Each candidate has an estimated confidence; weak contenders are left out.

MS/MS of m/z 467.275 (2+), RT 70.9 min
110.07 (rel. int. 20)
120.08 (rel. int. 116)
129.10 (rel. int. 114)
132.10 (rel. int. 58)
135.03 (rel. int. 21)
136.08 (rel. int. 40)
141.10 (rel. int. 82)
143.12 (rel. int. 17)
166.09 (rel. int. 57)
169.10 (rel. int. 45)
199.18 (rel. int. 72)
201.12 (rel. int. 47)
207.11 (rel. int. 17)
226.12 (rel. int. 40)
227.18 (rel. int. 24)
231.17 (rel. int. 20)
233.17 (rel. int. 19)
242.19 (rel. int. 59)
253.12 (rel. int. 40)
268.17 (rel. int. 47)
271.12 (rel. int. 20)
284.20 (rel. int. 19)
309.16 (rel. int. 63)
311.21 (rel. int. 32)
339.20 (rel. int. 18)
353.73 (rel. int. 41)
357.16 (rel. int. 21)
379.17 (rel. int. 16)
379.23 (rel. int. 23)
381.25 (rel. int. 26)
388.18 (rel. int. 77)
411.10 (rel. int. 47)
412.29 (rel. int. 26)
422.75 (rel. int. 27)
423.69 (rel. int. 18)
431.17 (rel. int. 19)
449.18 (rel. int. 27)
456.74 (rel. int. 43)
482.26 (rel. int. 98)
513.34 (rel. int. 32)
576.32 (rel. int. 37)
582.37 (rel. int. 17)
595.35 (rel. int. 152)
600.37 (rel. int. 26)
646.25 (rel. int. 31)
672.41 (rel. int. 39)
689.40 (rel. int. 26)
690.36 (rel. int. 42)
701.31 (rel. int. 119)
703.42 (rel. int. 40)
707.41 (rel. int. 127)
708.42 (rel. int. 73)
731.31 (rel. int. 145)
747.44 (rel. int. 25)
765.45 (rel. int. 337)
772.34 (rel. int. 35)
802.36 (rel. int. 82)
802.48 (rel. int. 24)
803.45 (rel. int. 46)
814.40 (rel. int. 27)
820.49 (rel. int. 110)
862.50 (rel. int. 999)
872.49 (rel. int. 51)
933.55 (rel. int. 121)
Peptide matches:
#1 APGLIKTSF: 99%
Modified residues: none
Formula: C44H72N10O12
Calculated mass: 932.5331 Da
Explained intensity: 55%
Bonds covered: 7 of 8
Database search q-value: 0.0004
Residues the ladder does not order: K6-T7
Matched peaks:
imm(F): 120.08
a2: 141.10
y1: 166.09
b2: 169.10
int LI-28: 199.18
b3: 226.12
int LI: 227.18
int IK: 242.19
y2: 253.12
int PGL: 268.17
int GLI: 284.20
a4: 311.21
b4: 339.20
int PGLI: 381.25
int GLIK: 412.29
y8-18^2: 422.75
y4: 482.26
y5: 595.35
y6: 708.42
y7-18: 747.44
y7: 765.45
y8: 862.50

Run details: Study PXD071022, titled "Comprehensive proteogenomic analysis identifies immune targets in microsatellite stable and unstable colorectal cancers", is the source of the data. Biological source: Homo sapiens. Experimental condition: material: primary tumor tissue (colon); clinical group: colorectal adenocarcinoma; extract: HLA class I peptides (W6/32 immunoprecipitation). Prep note: protease digestion skipped. Recorded on Orbitrap Ascend.